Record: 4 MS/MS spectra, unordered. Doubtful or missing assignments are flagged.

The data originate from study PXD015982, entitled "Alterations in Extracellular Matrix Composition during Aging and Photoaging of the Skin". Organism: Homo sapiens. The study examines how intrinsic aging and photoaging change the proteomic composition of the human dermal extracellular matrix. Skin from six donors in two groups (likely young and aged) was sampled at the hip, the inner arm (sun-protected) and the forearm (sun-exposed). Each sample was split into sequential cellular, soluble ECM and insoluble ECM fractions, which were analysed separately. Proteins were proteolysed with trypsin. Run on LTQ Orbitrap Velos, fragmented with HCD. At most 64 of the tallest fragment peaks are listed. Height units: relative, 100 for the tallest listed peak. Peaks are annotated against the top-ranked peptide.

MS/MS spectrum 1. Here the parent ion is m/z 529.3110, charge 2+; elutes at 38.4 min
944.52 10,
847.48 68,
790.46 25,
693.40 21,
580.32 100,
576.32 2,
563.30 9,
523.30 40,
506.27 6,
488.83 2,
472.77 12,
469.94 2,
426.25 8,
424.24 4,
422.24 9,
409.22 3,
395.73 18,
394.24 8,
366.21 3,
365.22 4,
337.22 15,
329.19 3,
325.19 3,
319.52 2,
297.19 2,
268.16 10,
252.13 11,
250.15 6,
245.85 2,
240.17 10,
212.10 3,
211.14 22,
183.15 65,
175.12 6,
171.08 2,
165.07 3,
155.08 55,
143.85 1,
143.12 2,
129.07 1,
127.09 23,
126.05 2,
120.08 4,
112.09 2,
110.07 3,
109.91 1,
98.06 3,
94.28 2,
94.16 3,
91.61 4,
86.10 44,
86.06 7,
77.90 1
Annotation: 86.10 imm(L/I), 112.09 imm(R-NH3), 127.09 internal-PG-CO, 155.08 internal-PG, 175.12 y1, 183.15 a2, 211.14 b2, 240.17 a3, 250.15 b3-H2O, 252.13 internal-PGP, 268.16 b3, 325.19 internal-GPIG, 329.19 y3, 337.22 a4, 365.22 b4, 395.73 y8^2, 409.22 y4-NH3, 422.24 internal-PGPIG, 424.24 y9^2, 426.25 y4, 472.77 y10^2, 506.27 y5-NH3, 523.30 y5, 563.30 y6-NH3, 580.32 y6, 693.40 y7, 790.46 y8, 847.48 y9, 944.52 y10
Best hit: IPGPIGPPGPR
Assignment confidence: 50%
Alternatives: LPGPIGPPGPR (confidence 50%)
The sequence fits with Ile and with Leu.

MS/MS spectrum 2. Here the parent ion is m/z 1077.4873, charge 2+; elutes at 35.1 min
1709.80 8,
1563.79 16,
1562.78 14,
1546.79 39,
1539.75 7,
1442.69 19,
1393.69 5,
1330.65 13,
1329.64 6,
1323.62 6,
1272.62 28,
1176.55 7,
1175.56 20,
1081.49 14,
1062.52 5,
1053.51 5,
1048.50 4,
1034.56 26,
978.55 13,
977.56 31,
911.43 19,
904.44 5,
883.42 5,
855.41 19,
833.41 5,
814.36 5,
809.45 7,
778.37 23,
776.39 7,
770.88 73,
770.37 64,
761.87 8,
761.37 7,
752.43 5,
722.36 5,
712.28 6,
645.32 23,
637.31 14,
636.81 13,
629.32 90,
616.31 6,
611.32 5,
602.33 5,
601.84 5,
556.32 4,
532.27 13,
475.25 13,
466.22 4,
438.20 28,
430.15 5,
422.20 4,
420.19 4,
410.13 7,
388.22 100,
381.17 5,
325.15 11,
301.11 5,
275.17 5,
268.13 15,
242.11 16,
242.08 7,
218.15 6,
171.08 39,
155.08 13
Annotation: 155.08 internal-GP, 171.08 internal-P[Oxidation]G, 218.15 y2, 242.08 b3-H2O, 242.11 internal-QP[Oxidation], 268.13 internal-P[Oxidation]GP, 275.17 y3, 301.11 internal-DGQ, 325.15 internal-GPP[Oxidation]G, 381.17 internal-P[Oxidation]GPP[Oxidation], 388.22 y4, 438.20 internal-P[Oxidation]GPP[Oxidation]G, 475.25 y5, 532.27 y6, 611.32 y7-H2O, 629.32 y7, 636.81 y14^2, 637.31 y14^2+i, 761.37 y17-H2O^2, 761.87 y17-NH3^2, 770.37 y17^2, 770.88 y17^2+i, 776.39 y8, 833.41 y9, 855.41 y19^2, 1062.52 y12, 1175.56 y13, 1272.62 y14, 1329.64 y15, 1442.69 y16, 1539.75 y17, 1709.80 y19
Best hit: GSDGQP[Oxidation]GPP[Oxidation]GPP[Oxidation]GTAGFPGSP[Oxidation]GAK
Assignment confidence: 70%
Alternatives: none of these (confidence 30%)

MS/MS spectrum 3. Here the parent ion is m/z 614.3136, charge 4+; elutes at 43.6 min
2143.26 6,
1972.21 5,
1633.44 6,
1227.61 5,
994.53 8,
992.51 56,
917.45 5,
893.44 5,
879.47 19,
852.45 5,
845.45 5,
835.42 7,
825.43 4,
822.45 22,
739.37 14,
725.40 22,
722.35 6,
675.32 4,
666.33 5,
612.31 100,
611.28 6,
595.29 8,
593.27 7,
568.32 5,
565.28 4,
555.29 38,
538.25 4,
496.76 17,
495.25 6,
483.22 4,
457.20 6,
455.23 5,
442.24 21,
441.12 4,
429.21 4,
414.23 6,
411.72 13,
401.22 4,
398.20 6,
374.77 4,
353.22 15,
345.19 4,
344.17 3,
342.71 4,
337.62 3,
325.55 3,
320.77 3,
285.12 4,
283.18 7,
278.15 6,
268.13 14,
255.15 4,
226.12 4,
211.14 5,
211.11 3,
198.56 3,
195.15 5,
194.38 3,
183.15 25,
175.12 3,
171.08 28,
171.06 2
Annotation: 171.08 internal-P[Oxidation]G, 175.12 y1, 183.15 internal-PI-CO, 211.11 internal-PP[Oxidation], 211.14 internal-PI, 226.12 internal-GAP, 255.15 y2-NH3, 268.13 b3, 278.15 y5^2, 283.18 internal-PGK, 398.20 internal-PGKD, 411.72 y8^2, 414.23 internal-KDGL, 442.24 y4, 457.20 internal-P[Oxidation]GSAGA, 483.22 b6, 496.76 y10^2, 538.25 y5-NH3, 555.29 y5, 593.27 b8-H2O, 595.29 y6-NH3, 611.28 b8, 612.31 y6, 666.33 b16-H2O^2, 675.32 b16^2, 725.40 y7, 822.45 y8, 845.45 y17^2, 879.47 y9, 893.44 b11, 992.51 y10
Best hit: GPP[Oxidation]GSAGAPGKDGLNGLP[Oxidation]GPIGP[Oxidation]P[Oxidation]GPR
Assignment confidence: 30%
Alternatives: GP[Oxidation]PGSAGAPGKDGLNGLP[Oxidation]GPIGP[Oxidation]P[Oxidation]GPR (confidence 25%); GPP[Oxidation]GSAGAPGKDGLNGLP[Oxidation]GPIGP[Oxidation]PGP[Oxidation]R (confidence 10%); GP[Oxidation]PGSAGAPGKDGLNGLP[Oxidation]GPIGP[Oxidation]PGP[Oxidation]R (confidence 5%); none of these (confidence 30%)
These differ only in where the modification sits.

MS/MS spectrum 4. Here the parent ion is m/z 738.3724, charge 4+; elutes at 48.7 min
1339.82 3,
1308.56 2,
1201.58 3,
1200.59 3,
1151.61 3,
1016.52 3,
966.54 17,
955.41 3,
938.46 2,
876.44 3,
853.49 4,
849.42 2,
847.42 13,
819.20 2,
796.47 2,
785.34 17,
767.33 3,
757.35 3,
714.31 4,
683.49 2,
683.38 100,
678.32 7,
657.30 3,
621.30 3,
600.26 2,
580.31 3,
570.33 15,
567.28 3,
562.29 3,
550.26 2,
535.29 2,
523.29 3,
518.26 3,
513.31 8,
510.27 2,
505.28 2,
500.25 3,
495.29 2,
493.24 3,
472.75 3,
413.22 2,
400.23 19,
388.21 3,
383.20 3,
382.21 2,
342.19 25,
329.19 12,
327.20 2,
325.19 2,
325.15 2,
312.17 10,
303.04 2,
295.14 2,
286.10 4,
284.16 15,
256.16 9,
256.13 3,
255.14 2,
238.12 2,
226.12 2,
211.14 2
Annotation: 211.14 internal-PI, 226.12 internal-GPA, 238.12 b3-H2O, 255.14 y2-NH3, 256.13 b3, 284.16 internal-P[Oxidation]GL, 286.10 internal-P[Oxidation]GD, 295.14 b4-H2O, 312.17 y3-NH3, 325.15 internal-GPP[Oxidation]G, 325.19 internal-GPIG, 329.19 y3, 342.19 y7^2, 383.20 y4-NH3, 400.23 y4, 493.24 internal-PP[Oxidation]GPAG, 495.29 a6, 505.28 b6-H2O, 513.31 y5, 523.29 b6, 535.29 internal-PIGPP[Oxidation]G, 562.29 b7-H2O, 570.33 y6, 580.31 b7, 600.26 internal-P[Oxidation]GDKGE, 683.38 y7, 796.47 y8, 847.42 b10, 853.49 y9, 966.54 y10, 1151.61 y13, 1200.59 b14
Best hit: GPTGPIGPP[Oxidation]GPAGQP[Oxidation]GDKGEGGAP[Oxidation]GLP[Oxidation]GIAGPR
Assignment confidence: 35%
Alternatives: none of these (confidence 65%)